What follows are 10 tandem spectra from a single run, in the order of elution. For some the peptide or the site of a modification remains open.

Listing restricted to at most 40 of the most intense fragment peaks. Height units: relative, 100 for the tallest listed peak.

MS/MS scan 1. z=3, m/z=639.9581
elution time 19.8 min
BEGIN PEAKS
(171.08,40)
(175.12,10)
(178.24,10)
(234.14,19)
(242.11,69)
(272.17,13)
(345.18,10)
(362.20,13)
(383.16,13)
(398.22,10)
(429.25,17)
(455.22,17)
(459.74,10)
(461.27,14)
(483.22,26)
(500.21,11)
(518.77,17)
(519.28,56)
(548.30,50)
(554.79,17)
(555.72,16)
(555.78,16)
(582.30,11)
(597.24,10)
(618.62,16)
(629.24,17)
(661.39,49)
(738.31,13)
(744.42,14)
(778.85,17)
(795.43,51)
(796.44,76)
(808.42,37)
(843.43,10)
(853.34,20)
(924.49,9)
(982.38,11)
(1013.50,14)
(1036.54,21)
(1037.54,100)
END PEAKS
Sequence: MSM(diox)KEVDEQM(ox)LSVQSK
Estimated confidence: uncertain
Other contenders: M(diox)SMKEVDEQM(ox)LSVQSK, outside chance
Positional isomers that this scan does not fully resolve.
Protein: Tubulin beta-4A chain (TUBB4A, P04350)
Ions assigned (top candidate): y2 = 234.14, y3 = 362.20, y4 = 461.27, y5 = 548.30, y6 = 661.39, y7 = 808.42, b6 = 738.31, b7 = 853.34, b8 = 982.38, b9++ = 555.72, b10++ = 629.24, y3-NH3 = 345.18, y7-CH4SO = 744.42, y8-H2O++ = 459.74, precursor-CH4SO+++ = 618.62

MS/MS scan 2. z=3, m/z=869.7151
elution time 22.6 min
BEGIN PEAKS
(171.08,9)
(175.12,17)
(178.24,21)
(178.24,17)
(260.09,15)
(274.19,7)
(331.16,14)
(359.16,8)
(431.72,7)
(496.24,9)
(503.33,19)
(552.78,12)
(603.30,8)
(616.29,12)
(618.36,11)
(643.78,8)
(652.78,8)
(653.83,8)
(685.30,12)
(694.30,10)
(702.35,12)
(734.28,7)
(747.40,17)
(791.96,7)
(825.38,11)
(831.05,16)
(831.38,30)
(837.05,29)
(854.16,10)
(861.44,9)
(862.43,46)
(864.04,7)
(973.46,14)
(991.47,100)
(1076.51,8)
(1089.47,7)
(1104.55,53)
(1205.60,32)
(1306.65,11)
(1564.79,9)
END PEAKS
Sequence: SDGVKESSES(ph)TNTTIEDEDTKVR
Estimated confidence: outside chance
Other contenders: SDGVKESS(ph)ESTNTTIEDEDTKVR, outside chance; SDGVKES(ph)SESTNTTIEDEDTKVR, outside chance; SDGVKESSEST(ph)NTTIEDEDTKVR, outside chance
Positional isomers that this scan does not fully resolve.
Protein: Calcium/calmodulin-dependent protein kinase type II subunit alpha (CAMK2A, Q9UQM7)
Ions assigned (top candidate): y1 = 175.12, y2 = 274.19, y4 = 503.33, y5 = 618.36, y6 = 747.40, y7 = 862.43, y7++ = 431.72, y8 = 991.47, y8++ = 496.24, y9 = 1104.55, y9++ = 552.78, y10 = 1205.60, y10++ = 603.30, y11 = 1306.65, y11++ = 653.83, b3 = 260.09, b4 = 359.16, b6 = 616.29, y8-H2O = 973.46, b11-H3PO4 = 1089.47, b13-H3PO4++ = 652.78, a4 = 331.16, precursor-H3PO4+++ = 837.05, precursor-NH3+++ = 864.04

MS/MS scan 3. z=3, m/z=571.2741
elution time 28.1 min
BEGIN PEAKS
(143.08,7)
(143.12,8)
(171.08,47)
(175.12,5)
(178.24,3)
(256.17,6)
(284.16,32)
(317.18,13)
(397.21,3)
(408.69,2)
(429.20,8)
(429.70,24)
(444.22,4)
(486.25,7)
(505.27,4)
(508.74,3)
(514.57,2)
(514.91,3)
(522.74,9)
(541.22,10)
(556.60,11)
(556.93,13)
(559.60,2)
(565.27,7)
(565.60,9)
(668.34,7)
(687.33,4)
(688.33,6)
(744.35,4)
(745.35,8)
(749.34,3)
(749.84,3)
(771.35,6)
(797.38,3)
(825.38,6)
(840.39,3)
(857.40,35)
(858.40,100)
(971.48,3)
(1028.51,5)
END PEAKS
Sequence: not identified

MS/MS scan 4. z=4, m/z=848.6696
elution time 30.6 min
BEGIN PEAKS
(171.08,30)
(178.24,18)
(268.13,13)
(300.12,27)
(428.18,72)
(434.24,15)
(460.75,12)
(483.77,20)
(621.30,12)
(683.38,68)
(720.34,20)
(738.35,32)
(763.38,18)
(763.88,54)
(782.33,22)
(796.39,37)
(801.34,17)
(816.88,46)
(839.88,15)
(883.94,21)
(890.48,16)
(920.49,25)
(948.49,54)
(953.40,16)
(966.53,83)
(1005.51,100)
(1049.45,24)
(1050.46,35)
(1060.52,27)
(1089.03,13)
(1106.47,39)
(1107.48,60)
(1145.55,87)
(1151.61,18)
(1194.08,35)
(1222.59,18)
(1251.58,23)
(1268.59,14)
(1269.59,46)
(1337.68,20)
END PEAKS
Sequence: DGPRGPTGPIGPP(ox)GP(ox)AGQP(ox)GDKGEGGAP(ox)GLP(ox)GIAGPR
Estimated confidence: outside chance
Other contenders: none in contention
Ions assigned: y7 = 683.38, y10 = 966.53, y10++ = 483.77, y13 = 1151.61, y15 = 1337.68, y23++ = 1060.52, y24++ = 1089.03, y25++ = 1145.55, y26++ = 1194.08, y26+++ = 796.39, y27++ = 1222.59, b8 = 738.35, b10 = 948.49, b11 = 1005.51, b8-H2O = 720.34, a10 = 920.49, int(P(ox)G) = 171.08, int(GPP(ox)) = 268.13

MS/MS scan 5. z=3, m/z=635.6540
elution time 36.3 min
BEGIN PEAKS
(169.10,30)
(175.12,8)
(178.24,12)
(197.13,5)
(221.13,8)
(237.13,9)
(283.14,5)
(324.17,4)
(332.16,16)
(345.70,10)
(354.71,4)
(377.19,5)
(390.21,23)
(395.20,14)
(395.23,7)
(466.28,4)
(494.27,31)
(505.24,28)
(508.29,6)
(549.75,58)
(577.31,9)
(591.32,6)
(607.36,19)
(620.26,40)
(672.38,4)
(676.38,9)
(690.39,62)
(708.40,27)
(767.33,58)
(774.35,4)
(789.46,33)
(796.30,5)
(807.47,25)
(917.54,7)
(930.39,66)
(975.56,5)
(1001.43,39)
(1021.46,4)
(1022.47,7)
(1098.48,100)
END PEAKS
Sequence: VHSAVITVPAYFN(deam)DSQR
Estimated confidence: secure
Other contenders: none in contention
PTMs: deamidation on N13 | Monoisotopic mass: 1903.9428 Da | Explained intensity: 90% | Cleavages seen: 14 of 16 | Protein: Heat shock-related 70 kDa protein 2 (HSPA2, P54652) | Residues the ladder does not order: V1-H2, S15-Q16
Ions assigned: y1 = 175.12, y3 = 390.21, y4 = 505.24, y5 = 620.26, y6 = 767.33, y7 = 930.39, y8 = 1001.43, y9 = 1098.48, y9++ = 549.75, b2 = 237.13, b3 = 324.17, b4 = 395.20, b5 = 494.27, b6 = 607.36, b7 = 708.40, b7++ = 354.71, b8 = 807.47, b10 = 975.56, b4-H2O = 377.19, b7-H2O = 690.39, b7-H2O++ = 345.70, b8-H2O = 789.46, b8-H2O++ = 395.23, a5 = 466.28, int(PA) = 169.10, int(VP) = 197.13, int(PAY) = 332.16

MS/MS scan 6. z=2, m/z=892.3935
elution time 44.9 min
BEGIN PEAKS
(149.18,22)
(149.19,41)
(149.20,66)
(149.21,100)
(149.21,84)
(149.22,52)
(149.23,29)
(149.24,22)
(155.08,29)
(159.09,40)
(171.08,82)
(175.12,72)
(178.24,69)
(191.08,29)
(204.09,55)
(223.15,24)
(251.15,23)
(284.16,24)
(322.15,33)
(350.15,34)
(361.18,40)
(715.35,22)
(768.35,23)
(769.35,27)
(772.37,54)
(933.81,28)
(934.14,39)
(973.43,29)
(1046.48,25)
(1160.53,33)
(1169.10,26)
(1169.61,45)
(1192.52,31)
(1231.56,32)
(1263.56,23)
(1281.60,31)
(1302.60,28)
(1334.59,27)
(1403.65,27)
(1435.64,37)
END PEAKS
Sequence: YWTAANSW(diox)GPAWGER
Estimated confidence: outside chance
Other contenders: none in contention
Ions assigned: y1 = 175.12, y3 = 361.18, y6 = 715.35, y7 = 772.37, b2 = 350.15, a2 = 322.15, immonium W = 159.09

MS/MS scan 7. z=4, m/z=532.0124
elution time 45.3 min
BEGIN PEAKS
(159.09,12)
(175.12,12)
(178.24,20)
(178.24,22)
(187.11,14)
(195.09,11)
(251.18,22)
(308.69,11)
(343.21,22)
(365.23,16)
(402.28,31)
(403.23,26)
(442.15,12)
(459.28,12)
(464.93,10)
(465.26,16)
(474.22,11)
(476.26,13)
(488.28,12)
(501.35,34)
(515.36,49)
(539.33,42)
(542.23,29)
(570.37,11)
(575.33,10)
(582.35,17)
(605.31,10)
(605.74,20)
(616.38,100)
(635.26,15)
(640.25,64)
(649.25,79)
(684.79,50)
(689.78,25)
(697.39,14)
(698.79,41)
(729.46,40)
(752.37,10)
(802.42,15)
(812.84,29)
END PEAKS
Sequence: GHYTEGAELVDSVLDVVRK, carrying a potassium ion in place of a proton (+37.956 Da) at an undetermined site
Estimated confidence: uncertain
Other contenders: none in contention
Ions assigned: y3 = 402.28, y4 = 501.35, y4++ = 251.18, y5 = 616.38, y5++ = 308.69, y6 = 729.46, y6++ = 365.23, b2 = 195.09, b8++ = 442.15, b11++ = 605.74, b12++ = 649.25, b13++ = 698.79, b15++ = 812.84, b12-H2O++ = 640.25, b13-H2O++ = 689.78, int(SV) = 187.11

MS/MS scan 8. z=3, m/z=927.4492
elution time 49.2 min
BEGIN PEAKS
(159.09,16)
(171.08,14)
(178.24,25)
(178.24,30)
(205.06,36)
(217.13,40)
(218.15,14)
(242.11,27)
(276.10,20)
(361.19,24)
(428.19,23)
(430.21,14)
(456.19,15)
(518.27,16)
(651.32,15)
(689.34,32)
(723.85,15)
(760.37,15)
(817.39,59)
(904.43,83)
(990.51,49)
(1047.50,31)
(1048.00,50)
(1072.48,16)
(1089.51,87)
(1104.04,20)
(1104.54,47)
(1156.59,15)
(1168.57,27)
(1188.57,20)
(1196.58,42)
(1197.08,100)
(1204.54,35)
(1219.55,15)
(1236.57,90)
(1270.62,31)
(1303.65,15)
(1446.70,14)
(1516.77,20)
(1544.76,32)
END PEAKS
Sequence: SGPFGQIFRPD(-h2o)NFVFGQSGAGNNWAK
Estimated confidence: favoured
Other contenders: none in contention
Ions assigned: y2 = 218.15, y4 = 518.27, y6 = 689.34, y7 = 760.37, y8 = 817.39, y9 = 904.43, y11 = 1089.51, y12 = 1236.57, y19++ = 1047.50, y20++ = 1104.04, y22++ = 1196.58, b3 = 242.11, b9 = 990.51, b14 = 1544.76, y11-NH3 = 1072.48, y12-NH3 = 1219.55, b5-H2O = 428.19, a14 = 1516.77, int(NFV) = 361.19, int(PFGQ) = 430.21, int(PD(-h2o)NF) = 456.19, immonium W = 159.09, y19++ M+1 = 1048.00, y20++ M+1 = 1104.54, y22++ M+1 = 1197.08

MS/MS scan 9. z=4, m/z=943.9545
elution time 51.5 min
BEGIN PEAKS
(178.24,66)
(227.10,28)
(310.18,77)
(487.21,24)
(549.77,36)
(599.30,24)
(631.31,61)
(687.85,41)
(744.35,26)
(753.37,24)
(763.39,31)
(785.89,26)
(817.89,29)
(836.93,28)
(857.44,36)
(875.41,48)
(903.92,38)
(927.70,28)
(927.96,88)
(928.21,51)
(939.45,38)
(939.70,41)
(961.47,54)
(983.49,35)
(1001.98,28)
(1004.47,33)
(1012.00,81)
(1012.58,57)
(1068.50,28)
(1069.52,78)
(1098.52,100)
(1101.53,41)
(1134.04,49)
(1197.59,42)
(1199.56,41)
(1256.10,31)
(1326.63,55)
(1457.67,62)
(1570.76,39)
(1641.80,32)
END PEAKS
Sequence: LGSNDKEIM(ox)KELMEN(deam)GPVQALMEVHEDFFLYK picked at isotope +1
Estimated confidence: probable
Other contenders: none in contention
PTMs: oxidation on M9 and deamidation on N15 | Monoisotopic mass: 3770.7882 Da | Explained intensity: 87% | Cleavages seen: 19 of 31 | Protein: Tubulointerstitial nephritis antigen-like (TINAGL1, Q9GZM7) | Residues the ladder does not order: L1-D5, K6-E7, K10-E11, P17-V18, E26-L30, Y31-K32
Ions assigned: y2 = 310.18, y7 = 961.47, y8 = 1098.52, y8++ = 549.77, y9 = 1197.59, y9++ = 599.30, y10 = 1326.63, y11 = 1457.67, y12 = 1570.76, y12++ = 785.89, y13 = 1641.80, y16++ = 983.49, y17++ = 1012.00, y18++ = 1069.52, y19++ = 1134.04, y20++ = 1199.56, y21++ = 1256.10, b5 = 487.21, b7 = 744.35, b8 = 857.44, b9 = 1004.47, b11++ = 631.31, b12++ = 687.85, b13++ = 753.37, b14++ = 817.89, b15++ = 875.41, b16++ = 903.92, b18++ = 1001.98, b20++ = 1101.53, precursor-CH4SO++++ = 927.70, precursor-NH3++++ = 939.45, precursor-CH4SO++++ M+1 = 927.96, precursor-CH4SO++++ M+2 = 928.21, precursor-NH3++++ M+1 = 939.70

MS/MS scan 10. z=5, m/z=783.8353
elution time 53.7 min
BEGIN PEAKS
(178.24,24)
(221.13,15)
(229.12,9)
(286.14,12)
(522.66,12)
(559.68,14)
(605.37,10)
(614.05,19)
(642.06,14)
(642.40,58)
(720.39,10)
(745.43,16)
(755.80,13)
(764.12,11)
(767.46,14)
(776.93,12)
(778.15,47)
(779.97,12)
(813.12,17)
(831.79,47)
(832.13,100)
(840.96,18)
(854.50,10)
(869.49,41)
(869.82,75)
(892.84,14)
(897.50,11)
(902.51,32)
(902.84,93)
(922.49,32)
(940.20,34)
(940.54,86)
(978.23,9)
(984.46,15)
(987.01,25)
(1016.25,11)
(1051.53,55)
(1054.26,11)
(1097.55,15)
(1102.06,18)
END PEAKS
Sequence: IDGVEQLNN(deam)ILVIGMTNRPDLIDEALLRPGRLEVK
Estimated confidence: uncertain
Other contenders: IDGVEQLN(deam)NILVIGMTNRPDLIDEALLRPGRLEVK, outside chance; IDGVEQ(deam)LNNILVIGMTNRPDLIDEALLRPGRLEVK, outside chance
Positional isomers that this scan does not fully resolve.
Ions assigned (top candidate): y22+++ = 831.79, y23+++ = 869.49, y24+++ = 902.51, y25+++ = 940.20, y27+++ = 1016.25, y28+++ = 1054.26, b2 = 229.12, b3 = 286.14, b9 = 984.46, b10 = 1097.55, y22+++ M+1 = 832.13, y23+++ M+1 = 869.82, y24+++ M+1 = 902.84, y25+++ M+1 = 940.54

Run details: Source species: Homo sapiens. Sample details: material: post mortem brain cortex. For digestion, trypsin was used. Note that the data were acquired on Orbitrap Fusion Lumos with HCD fragmentation.